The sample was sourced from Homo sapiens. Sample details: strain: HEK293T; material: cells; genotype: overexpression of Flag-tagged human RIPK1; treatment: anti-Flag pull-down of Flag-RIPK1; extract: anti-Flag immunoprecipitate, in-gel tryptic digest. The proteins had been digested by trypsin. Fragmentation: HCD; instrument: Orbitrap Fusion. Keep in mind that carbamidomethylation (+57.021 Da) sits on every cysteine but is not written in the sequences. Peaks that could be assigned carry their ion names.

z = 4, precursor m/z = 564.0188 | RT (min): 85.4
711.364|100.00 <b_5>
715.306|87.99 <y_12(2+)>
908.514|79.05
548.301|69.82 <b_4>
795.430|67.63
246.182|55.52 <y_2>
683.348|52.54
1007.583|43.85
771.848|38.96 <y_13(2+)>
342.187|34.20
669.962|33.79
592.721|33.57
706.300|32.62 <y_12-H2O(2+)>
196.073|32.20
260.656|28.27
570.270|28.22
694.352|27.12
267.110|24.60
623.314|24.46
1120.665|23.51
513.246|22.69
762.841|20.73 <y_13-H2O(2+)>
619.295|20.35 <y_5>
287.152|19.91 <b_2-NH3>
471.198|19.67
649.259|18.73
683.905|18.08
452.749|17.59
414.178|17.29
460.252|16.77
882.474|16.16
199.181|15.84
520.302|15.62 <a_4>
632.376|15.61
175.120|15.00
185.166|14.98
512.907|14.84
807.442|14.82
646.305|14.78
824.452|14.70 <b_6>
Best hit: FRPFYLSQLEESVEEDVK, carrying a calcium ion in place of two protons (+37.947 Da) at an undetermined site
ID confidence: 40%
Neutral mass: 2252.046 Da